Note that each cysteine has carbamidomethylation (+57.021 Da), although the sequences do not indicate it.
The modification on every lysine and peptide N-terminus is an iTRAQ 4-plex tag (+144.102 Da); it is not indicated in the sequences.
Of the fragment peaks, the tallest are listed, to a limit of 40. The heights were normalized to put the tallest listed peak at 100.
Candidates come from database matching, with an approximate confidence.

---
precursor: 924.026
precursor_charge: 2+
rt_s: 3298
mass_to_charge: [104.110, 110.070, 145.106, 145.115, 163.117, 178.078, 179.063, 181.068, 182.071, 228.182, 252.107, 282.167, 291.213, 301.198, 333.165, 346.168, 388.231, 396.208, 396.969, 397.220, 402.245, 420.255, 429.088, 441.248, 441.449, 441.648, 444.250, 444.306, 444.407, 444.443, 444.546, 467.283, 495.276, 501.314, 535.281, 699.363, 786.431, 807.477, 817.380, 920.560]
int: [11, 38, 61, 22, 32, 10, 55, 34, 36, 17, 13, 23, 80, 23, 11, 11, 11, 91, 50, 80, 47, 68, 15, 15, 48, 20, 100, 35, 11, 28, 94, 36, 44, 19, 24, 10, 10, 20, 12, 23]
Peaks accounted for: 396.208 b2, 291.213 y1, 420.255 y2, 402.245 y2-H2O, 495.276 b3, 110.070 imm. H, 467.283 a3, 535.281 y3, 282.167 b1, 920.560 y5, 807.477 y4, 501.314 int. DLK, 699.363 b5
Best candidate: HNVFGLDLKDEK [99%]
Molecular formula: C75[13C]9H135N20[15N]3O23 | Calculated mass: 1846.0314 Da | Observed mass: 1846.037 Da

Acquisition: This sample is of Homo sapiens origin. Sample details: strain: HCT116; material: cells; health: colorectal cancer; itraq mix: metastatic clone (116, 117) vs non-metastatic parent clone (114, 115). Proteins were cut into peptides with trypsin. Acquisition instrument: LTQ Orbitrap Velos.